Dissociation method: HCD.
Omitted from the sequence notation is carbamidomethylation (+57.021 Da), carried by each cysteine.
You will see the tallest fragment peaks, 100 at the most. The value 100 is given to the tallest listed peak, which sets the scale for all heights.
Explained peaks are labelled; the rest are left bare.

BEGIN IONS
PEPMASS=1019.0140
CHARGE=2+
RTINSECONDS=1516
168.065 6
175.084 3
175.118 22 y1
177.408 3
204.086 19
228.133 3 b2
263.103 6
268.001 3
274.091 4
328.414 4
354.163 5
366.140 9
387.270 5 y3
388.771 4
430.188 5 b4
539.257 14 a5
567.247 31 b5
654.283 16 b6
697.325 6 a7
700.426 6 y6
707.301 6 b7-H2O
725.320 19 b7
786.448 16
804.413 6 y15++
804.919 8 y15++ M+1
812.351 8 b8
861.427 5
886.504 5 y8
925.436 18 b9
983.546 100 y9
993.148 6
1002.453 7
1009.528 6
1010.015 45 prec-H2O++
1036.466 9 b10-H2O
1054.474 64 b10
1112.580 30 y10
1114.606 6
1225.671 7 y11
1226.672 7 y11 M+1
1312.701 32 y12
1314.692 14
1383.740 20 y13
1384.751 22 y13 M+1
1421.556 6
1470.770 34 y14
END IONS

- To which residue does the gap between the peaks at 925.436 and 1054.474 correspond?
  Here the gap is 129.038, a match for glutamate (E) with its residue mass of 129.043.

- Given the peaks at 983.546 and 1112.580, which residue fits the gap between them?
  Delta = 129.034; match: glutamate (E) (residue mass 129.043).

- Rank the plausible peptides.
  (ac)-KGSDHSASLEPGELAELVR
ID confidence: secure, 99%

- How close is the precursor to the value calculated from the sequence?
  That is an error of -2.0 ppm, since the calculated m/z is 1019.0160.

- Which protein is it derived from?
  N-acetylneuraminate-9-phosphate synthase (NANS, Q9NR45), residues 246 to 264.

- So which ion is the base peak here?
  The ion y9 gives the peak at m/z 983.546; it corresponds to the last 9 residues (PGELAELVR), charge 1+.